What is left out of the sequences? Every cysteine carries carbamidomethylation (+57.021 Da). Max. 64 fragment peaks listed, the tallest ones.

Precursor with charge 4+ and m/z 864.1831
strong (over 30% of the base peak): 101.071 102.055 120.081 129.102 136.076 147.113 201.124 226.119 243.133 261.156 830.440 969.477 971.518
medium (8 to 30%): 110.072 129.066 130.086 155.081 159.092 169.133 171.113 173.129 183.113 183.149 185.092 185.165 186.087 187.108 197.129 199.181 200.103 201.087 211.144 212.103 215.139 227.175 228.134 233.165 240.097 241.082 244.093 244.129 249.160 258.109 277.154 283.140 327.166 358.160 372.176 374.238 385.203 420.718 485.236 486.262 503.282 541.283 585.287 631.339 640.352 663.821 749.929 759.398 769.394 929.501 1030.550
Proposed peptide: QRQQVEAELEDVADKLEEQGGATVAQQELNK
Estimated probability: 0.99
Other candidates: none found
Calculated mass: 3452.7019 Da
Precursor mass error: +0.4 ppm
Measured neutral mass: 3452.703 Da
Ions assigned: a(1) (101.071), imm. E (102.055), y(1)-H2O (129.102), y(1)-NH3 (130.086), y(1) (147.113), int. GGA (186.087), y(2)-NH3 (244.129), y(2) (261.156), int. LED (358.160), int. ELE (372.176), y(3) (374.238), b(6)++ (385.203), b(7)++ (420.718), b(8)++ (485.236), y(4)-NH3 (486.262), y(4) (503.282), b(4) (541.283), y(5) (631.339), b(5) (640.352), b(11)++ (663.821), y(6) (759.398), b(6) (769.394), y(7) (830.440), y(8) (929.501), b(8) (969.477), y(9) (1030.550)

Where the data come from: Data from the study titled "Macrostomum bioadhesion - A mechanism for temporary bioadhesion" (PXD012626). Origin (species): Macrostomum lignano. The study identifies the proteins behind temporary adhesion in the flatworm Macrostomum lignano. Adhesive footprints from intact and tail-amputated worms, deglycosylated tail tissue, and lectin PNA pull-downs with blocked-lectin controls were analysed by LC-MS/MS after digestion with different proteases. Sample details: strain: DV1. Digestion was done with trypsin. MS2 spectra: HCD, acquired on Q Exactive.